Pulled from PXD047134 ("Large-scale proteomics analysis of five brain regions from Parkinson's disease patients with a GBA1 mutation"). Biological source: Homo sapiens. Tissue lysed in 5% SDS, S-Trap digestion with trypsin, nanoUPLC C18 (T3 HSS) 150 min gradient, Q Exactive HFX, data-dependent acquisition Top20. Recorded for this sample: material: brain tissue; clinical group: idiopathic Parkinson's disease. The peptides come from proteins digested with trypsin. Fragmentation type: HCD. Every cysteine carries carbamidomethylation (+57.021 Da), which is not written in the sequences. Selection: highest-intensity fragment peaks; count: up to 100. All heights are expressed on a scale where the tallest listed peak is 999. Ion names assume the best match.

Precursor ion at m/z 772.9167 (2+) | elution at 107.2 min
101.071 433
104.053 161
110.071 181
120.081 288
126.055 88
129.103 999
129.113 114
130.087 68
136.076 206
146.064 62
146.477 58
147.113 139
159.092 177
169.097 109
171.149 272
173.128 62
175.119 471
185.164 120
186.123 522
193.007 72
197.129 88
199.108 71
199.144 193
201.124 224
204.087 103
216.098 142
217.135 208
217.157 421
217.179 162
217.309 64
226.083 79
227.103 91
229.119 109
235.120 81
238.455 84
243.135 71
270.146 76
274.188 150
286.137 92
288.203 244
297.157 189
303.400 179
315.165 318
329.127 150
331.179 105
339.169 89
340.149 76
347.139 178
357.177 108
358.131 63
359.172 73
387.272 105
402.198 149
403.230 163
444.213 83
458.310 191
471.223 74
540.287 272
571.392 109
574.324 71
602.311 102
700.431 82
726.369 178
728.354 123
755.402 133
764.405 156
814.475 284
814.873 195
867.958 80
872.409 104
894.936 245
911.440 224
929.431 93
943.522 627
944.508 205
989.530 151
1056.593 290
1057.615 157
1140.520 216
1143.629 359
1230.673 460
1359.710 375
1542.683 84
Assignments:
  175.12 y1 +R
  288.20 y2 +L
  387.27 y3 +V
  458.31 y4 +A
  571.39 y5 +I
  700.43 y6 +E
  814.48 y7 +N
  943.52 y8 +E
  1056.59 y9 +I
  1143.63 y10 +S
  1230.67 y11 +S
  1359.71 y12 +E
  186.12 b2 +GK
  315.17 b3 +E
  402.20 b4 +S
  602.31 b6 +SI
  169.10 b2-NH3
  297.16 b3-H2O
  471.22 b5-H2O
  357.18 b7-H2O 2+
  764.41 precursor-NH3 2+
  129.11 R immonium
Interpretation: GKESSIENEIAVLR, high, 99%
Elemental formula: C65H113N19O24; Calculated mass: 1543.8206 Da; Bond coverage: 12 of 13; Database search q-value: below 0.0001; From protein: Calcium/calmodulin-dependent protein kinase type 1D (CAMK1D, Q8IU85); Organism: Homo sapiens; Neutral mass: 1543.819 Da; Order not shown by the fragments: G1-K2
Another precursor seems to contribute: MSQIDISSGSGLNDGQWHEVR/3 at m/z 772.69, with y2 274.19, b3 347.14, y3 403.23, y4 540.29, y5 726.37, y9 1140.52